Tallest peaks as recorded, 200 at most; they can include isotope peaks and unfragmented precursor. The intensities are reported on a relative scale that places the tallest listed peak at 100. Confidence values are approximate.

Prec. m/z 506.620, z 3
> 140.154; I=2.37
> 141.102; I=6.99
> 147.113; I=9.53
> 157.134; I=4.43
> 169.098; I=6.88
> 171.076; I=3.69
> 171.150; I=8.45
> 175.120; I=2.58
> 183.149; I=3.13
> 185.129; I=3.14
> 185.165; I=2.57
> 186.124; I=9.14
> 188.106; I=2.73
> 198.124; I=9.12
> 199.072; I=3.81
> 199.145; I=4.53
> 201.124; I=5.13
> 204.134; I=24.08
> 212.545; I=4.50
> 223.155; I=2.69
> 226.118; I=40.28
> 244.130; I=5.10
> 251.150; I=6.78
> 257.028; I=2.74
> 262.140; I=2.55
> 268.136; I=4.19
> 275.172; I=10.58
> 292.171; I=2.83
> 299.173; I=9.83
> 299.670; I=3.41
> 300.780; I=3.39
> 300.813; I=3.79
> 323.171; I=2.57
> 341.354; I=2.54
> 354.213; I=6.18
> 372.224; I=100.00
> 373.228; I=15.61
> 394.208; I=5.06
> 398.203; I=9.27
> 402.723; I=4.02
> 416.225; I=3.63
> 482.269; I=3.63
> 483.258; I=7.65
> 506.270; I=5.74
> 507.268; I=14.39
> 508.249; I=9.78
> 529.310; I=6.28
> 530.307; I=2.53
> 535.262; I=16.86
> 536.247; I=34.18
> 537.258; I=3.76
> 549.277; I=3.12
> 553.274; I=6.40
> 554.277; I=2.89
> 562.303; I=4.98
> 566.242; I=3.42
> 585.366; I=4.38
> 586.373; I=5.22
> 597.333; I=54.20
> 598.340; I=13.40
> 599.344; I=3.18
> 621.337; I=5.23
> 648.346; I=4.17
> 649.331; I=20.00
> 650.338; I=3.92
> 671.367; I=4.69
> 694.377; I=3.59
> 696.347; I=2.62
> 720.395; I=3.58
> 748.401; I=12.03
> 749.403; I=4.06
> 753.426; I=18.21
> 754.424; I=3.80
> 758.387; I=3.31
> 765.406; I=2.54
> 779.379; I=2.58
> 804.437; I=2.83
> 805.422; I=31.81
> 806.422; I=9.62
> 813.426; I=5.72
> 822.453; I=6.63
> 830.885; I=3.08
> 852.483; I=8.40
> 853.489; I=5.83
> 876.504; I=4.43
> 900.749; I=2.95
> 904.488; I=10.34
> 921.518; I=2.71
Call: QSSLHLVGVPQPAGK
Estimated probability: 99%
Modifications: none; Calculated monoisotopic mass: 1516.8362 Da; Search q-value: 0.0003; From protein: Cytochrome P450, family 39, subfamily a, polypeptide 1 (Cyp39a1, D4AE09); Protein positions: 412-426; Species: Rattus norvegicus
Fragment matches:
mz,ion
141.102,internal PA-28
147.113,y1
169.098,internal PA
186.124,y2-18
188.106,a2
198.124,internal PQ-28
199.072,b2-17
201.124,internal SL
204.134,y2
223.155,internal LH-28
226.118,internal PQ
251.150,internal LH
268.136,b5-18^2
275.172,y3
299.173,y6^2
323.171,internal PQP
354.213,y4-18
372.224,y4
373.228,y4+i
394.208,internal PQPA
398.203,b4-18
402.723,b8-18^2
483.258,y5-17
535.262,b5-18
536.247,b5-17
553.274,b5
554.277,b5+i
597.333,y6
598.340,y6+i
599.344,y6+2i
648.346,b6-18
649.331,b6-17
650.338,b6-17+i
748.401,b7-17
749.403,b7-17+i
753.426,y8
754.424,y8+i
804.437,b8-18
805.422,b8-17
806.422,b8-17+i
822.453,b8
852.483,y9
853.489,y9+i
904.488,b9-17
921.518,b9

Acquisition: organism=Rattus norvegicus. Sample conditions: strain: Sprague-Dawley; material: liver; treatment: none (standard diet alone); dose: 0 mg/kg body weight; medium: standard diet; time: 12 weeks. Digestion was done with trypsin. For these measurements the instrument was Q Exactive and fragmentation was done by HCD.